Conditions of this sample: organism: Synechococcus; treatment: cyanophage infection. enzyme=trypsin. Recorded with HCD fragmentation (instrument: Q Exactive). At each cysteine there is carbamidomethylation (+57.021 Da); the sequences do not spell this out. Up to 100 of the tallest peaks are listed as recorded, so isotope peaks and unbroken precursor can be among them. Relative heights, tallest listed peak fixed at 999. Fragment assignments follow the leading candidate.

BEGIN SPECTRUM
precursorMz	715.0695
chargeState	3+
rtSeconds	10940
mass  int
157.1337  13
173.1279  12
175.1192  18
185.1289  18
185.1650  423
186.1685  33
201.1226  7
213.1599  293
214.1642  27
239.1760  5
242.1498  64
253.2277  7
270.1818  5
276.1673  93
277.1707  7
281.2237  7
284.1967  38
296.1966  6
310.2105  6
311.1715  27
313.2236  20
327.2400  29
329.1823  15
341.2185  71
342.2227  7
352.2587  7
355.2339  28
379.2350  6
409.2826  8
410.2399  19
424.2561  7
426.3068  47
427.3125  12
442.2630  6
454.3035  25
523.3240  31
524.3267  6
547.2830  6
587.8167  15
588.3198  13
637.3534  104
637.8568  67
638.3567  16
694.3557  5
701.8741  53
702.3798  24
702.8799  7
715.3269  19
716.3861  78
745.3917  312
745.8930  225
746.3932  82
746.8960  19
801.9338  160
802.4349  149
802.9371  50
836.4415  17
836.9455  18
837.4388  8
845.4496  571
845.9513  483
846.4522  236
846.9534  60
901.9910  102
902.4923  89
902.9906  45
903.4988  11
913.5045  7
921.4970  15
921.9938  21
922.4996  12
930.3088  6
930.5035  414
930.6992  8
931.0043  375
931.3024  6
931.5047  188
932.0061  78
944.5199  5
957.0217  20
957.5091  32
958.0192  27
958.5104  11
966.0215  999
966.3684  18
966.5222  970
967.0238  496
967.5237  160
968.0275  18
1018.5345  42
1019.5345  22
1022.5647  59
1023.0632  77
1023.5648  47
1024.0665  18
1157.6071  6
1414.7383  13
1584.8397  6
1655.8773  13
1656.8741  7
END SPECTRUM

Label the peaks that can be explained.
157.1337 (LA-CO internal); 173.1279 (LS-CO internal); 175.1192 (y1+); 185.1289 (LA internal); 185.1650 (a2+); 186.1685 (a2+ isotope); 201.1226 (LS internal); 213.1599 (b2+); 214.1642 (b2+ isotope); 242.1498 (LAG internal); 276.1673 (y2+); 277.1707 (y2+ isotope); 284.1967 (b3+); 313.2236 (a4+); 329.1823 (AGLS internal); 341.2185 (b4+); 342.2227 (b4+ isotope); 355.2339 (LAGL internal); 426.3068 (a5+); 427.3125 (a5+ isotope); 454.3035 (b5+); 523.3240 (b6-H2O+); 524.3267 (b6-H2O+ isotope); 547.2830 (y5+); 587.8167 (y10++); 588.3198 (y10++ isotope); 637.3534 (y11++); 637.8568 (y11++ isotope); 638.3567 (y11++ 2nd isotope); 694.3557 (y6+); 701.8741 (y12++); 702.3798 (y12++ isotope); 702.8799 (y12++ 2nd isotope); 745.3917 (y13++); 745.8930 (y13++ isotope); 746.3932 (y13++ 2nd isotope); 746.8960 (y13++ 3rd isotope); 801.9338 (y14++); 802.4349 (y14++ isotope); 802.9371 (y14++ 2nd isotope); 836.4415 (y15-H2O++); 836.9455 (y15-H2O++ isotope); 845.4496 (y15++); 845.9513 (y15++ isotope); 846.4522 (y15++ 2nd isotope); 846.9534 (y15++ 3rd isotope); 901.9910 (y16++); 902.4923 (y16++ isotope); 902.9906 (y16++ 2nd isotope); 903.4988 (y16++ 3rd isotope); 921.9938 (y17-NH3++); 922.4996 (y17-NH3++ isotope); 930.5035 (y17++); 931.0043 (y17++ isotope); 931.5047 (y17++ 2nd isotope); 932.0061 (y17++ 3rd isotope); 957.0217 (y18-H2O++); 957.5091 (y18-NH3++); 958.0192 (y18-NH3++ isotope); 966.0215 (y18++); 966.5222 (y18++ isotope); 967.0238 (y18++ 2nd isotope); 967.5237 (y18++ 3rd isotope); 1018.5345 (y9+); 1019.5345 (y9+ isotope); 1022.5647 (y19++); 1023.0632 (y19++ isotope); 1023.5648 (y19++ 2nd isotope); 1024.0665 (y19++ 3rd isotope); 1157.6071 (y10-NH3+); 1584.8397 (y14-H2O+)

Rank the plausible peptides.
VLAGLSISEVRPINFAAETR
ID confidence: very strong
Lower-ranked matches: none found

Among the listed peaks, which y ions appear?
y1, y2, y5, y6, y9, y10, y11, y12, y13, y14, y15, y16, y17, y18 and y19.

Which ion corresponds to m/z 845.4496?
The peak at m/z 845.4496 is assigned to y15++, which represents the last 15 residues (SISEVRPINFAAETR), charge 2+.

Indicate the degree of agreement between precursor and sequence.
A theoretical m/z of 715.0672 puts the error at +3.2 ppm.

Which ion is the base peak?
Peak m/z 966.0215 -> y18++: the last 18 residues (AGLSISEVRPINFAAETR), charge 2+.